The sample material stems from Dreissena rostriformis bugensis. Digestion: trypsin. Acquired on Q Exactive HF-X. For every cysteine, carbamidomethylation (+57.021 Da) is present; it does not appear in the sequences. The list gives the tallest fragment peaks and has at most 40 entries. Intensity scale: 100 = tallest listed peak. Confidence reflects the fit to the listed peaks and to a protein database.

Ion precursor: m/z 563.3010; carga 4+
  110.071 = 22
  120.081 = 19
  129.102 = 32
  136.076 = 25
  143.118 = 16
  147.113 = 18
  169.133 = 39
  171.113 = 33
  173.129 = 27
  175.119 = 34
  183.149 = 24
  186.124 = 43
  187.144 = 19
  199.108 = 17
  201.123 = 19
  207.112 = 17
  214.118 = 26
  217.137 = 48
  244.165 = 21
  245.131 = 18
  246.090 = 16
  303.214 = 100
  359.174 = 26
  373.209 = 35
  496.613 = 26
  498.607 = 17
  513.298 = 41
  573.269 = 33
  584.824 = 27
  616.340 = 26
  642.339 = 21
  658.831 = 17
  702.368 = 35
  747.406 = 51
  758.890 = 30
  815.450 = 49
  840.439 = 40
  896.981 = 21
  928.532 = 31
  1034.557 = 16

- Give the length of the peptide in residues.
  20 residues in total.

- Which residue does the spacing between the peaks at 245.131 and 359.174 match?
  The residue matching the gap of 114.043 is asparagine (N), residue mass 114.043.

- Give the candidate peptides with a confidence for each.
  1) IMNVIGEPIDERGPIPTDKR, 0.99

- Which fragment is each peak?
  175.119 y1+
303.214 y2+
616.340 y5+
584.824 y10++
642.339 y11++
747.406 y13++
498.607 y13+++
840.439 y15++
896.981 y16++
245.131 b2+
359.174 b3+
217.137 a2+
Apparently also in the isolation window: TPLLESLPEK, 2+, precursor 563.82. Ions: y1+ 147.113, b2+ 199.108, y3+ 373.209, y6+ 702.368, y7+ 815.450, y8+ 928.532